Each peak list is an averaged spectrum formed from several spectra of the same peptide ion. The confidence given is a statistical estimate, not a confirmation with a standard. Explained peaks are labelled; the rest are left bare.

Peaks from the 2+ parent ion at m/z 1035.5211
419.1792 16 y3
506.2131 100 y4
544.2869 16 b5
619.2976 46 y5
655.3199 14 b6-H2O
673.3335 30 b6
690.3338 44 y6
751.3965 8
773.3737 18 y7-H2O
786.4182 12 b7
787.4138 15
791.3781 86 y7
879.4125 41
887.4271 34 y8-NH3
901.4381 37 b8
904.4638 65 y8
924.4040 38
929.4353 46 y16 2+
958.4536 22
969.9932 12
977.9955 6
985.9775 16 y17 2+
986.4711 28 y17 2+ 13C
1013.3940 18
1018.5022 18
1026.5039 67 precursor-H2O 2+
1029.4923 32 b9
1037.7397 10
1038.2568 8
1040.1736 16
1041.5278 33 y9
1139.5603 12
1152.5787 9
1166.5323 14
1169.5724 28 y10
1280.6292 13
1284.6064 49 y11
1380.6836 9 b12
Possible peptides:
* VLTTEEIDQHLTAISERD (almost certain)
Chemical formula: C87H144N24O34; Cleavages seen: 13 of 17; Order not fixed by the main ion series: T3-E5, E16-D18

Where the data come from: Organism(s): Zea mays. MS2 fragmentation method: CID.